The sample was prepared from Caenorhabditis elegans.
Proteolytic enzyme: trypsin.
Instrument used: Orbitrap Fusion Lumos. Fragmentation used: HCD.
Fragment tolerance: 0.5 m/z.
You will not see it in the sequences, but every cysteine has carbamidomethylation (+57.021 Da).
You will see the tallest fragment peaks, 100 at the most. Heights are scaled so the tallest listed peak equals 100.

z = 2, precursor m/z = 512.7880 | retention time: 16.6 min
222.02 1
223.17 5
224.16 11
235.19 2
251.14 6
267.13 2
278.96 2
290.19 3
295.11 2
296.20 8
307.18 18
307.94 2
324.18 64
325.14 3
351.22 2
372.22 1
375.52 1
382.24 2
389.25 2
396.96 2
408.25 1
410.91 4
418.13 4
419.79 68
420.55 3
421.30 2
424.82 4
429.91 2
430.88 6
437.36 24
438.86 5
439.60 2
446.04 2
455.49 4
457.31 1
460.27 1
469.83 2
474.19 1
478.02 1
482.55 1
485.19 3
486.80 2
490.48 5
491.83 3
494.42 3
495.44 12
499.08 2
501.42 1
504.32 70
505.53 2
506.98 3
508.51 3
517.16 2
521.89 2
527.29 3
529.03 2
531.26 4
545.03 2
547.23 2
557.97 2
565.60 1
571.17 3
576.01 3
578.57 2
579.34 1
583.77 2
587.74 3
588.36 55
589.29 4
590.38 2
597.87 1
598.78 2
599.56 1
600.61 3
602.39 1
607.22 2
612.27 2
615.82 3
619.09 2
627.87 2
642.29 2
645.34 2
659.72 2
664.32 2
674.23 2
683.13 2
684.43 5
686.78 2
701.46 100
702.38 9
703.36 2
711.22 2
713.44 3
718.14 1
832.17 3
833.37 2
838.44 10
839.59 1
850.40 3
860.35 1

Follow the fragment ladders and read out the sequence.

At charge 2+, a precursor m/z of 512.7880 gives a neutral mass of 1023.561 Da.

y ladder from the C-terminus, baseline water + proton = 19.018:
y2 290.19: +271.17 = a mass that would fit D + R
y3 418.13: +127.94 = K/Q
y4 531.26: +113.13 = L/I
y5 588.36: +57.10 = G
y6 701.46: +113.10 = L/I
y7 838.44: +136.98 = H
From the final y ion to the full peptide (MH+): 186.13 = W

b series, read from the N-terminus, beginning at a proton (1.007):
b2 324.18: +323.17 = a mass that would fit C(+57.02) + Y, or H + W
b3 437.36: +113.18 = L/I
b5 607.22: +169.86 = a mass that would fit A + V, or G + L/I
b7 850.40: +243.18 = a mass that would fit D + K/Q, or E + N, or G + W, or R + S
Gap from the last b ion to MH+ - H2O: 156.16 = R

Across the two ladders, b 850.40 to the complement of y 290.19: 115.01 = D

Calculated mass 1023.561 Da; matched peptide WHLGLKDR. Caveat: nothing in these steps tells L from I or K from Q.

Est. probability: 99%
Peaks accounted for: 701.46 = y6+ | 419.79 = y7++ | 324.18 = b2+ | 588.36 = y5+ | 437.36 = b3+ | 838.44 = y7+ | 702.38 = y6+ isotope | 296.20 = a2+ | 684.43 = y6-NH3+ | 418.13 = y3+ | 531.26 = y4+ | 850.40 = b7+ | 290.19 = y2+ | 607.22 = b5+ | 351.22 = y6++ | 839.59 = y7+ isotope